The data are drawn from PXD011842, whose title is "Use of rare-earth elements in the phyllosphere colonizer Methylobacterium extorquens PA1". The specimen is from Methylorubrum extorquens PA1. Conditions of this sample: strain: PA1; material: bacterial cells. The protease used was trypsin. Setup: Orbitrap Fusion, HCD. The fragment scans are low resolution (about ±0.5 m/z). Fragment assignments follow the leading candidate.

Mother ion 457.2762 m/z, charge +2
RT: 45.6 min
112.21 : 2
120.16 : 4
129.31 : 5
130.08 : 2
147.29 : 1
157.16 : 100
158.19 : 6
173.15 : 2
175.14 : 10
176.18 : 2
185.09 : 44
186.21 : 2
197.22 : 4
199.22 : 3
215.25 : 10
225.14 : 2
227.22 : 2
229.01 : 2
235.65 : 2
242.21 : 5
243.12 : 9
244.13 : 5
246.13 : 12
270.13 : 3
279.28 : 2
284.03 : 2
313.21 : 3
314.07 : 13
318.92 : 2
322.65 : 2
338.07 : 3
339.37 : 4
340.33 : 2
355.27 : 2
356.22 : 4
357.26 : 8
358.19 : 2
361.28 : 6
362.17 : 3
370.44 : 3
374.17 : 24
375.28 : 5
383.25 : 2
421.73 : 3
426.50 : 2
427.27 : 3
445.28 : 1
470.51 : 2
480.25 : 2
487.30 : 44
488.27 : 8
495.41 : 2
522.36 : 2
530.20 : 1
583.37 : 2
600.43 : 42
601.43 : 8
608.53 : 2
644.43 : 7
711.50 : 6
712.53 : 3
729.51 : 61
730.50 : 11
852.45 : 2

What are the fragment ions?
y(1) +R 175.14, y(2) +A 246.13, y(3) +Q 374.17, y(4) +I 487.30, y(5) +L 600.43, y(6) +E 729.51, y(7) 2+ +L 421.73, b(2) +AL 185.09, b(3) +E 314.07, b(4) +L 427.27, y(3)-NH3 357.26, a(2) 157.16, y(3)-NH3 iso1 358.19, y(3) iso1 375.28, y(4) iso1 488.27, y(5) iso1 601.43, y(6) iso1 730.50

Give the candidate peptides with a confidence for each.
1) ALELIQAR (0.99)

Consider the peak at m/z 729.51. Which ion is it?
That's y(6) at m/z 729.51, in other words the last 6 residues (ELIQAR), charge 1+.